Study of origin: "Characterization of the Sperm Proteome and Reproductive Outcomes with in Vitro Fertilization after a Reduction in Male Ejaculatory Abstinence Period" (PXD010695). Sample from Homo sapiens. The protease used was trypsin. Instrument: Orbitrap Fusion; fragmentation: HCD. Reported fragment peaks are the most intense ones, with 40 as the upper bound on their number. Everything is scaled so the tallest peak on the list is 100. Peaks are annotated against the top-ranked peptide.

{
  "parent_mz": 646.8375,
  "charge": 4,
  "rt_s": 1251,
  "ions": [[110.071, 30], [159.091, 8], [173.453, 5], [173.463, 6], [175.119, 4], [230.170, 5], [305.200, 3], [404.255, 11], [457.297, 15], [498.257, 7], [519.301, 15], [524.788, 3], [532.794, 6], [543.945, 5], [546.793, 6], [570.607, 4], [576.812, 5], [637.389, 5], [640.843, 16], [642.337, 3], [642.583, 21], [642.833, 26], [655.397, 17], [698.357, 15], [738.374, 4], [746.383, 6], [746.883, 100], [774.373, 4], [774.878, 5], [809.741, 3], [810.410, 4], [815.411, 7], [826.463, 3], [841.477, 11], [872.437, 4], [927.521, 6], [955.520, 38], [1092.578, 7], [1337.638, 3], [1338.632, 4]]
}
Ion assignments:
175.119	y1
404.255	y5 2+
519.301	y7 2+
576.812	y8 2+
640.843	y9 2+
698.357	y10 2+
746.883	y11 2+
498.257	y11 3+
815.411	y12 2+
543.945	y12 3+
872.437	y13 2+
457.297	b2
655.397	b4
841.477	b5
955.520	b6
1092.578	b7
546.793	b7 2+
774.373	b11 2+
738.374	y11-NH3 2+
637.389	b4-H2O
927.521	a6
642.337	precursor-H2O 4+
642.583	precursor-NH3 4+
110.071	imm H
159.091	imm W
230.170	intact tag
642.833	precursor-NH3 4+ isotope
774.878	b11 2+ isotope
Peptide call: [+229.1629]-LNPTWNHPDQDTEAGFK[+229.1629]R
How sure: 99%
Modifications: a TMT 6/10/11-plex tag on the N-terminus and a TMT 6/10/11-plex tag on K17; Precursor mass error: -1.0 ppm; Backbone bonds with an ion: 11 of 17; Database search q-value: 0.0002; Species: Homo sapiens; Order not shown by the fragments: L1-N2, P3-T4, T12-E13, A14-K17